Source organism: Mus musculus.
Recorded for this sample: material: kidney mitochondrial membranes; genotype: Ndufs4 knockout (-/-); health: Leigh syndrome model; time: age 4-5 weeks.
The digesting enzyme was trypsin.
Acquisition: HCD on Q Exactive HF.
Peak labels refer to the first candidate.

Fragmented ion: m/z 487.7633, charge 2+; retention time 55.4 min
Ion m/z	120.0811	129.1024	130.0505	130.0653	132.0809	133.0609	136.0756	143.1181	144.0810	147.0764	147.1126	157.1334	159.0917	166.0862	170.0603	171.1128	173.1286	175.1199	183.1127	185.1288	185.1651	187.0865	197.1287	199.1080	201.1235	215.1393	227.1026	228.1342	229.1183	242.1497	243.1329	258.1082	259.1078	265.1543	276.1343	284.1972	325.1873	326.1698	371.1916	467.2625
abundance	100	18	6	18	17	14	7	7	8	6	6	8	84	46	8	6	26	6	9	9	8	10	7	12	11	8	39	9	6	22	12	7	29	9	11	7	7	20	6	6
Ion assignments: {"166.0862": "y1", "265.1543": "y2", "242.1497": "b3", "284.1972": "internal-GLL", "326.1698": "internal-PEV", "120.0811": "immonium F"}
Candidate: AGLLEPEVF
P(correct): 35%
Observed mass: 973.512 Da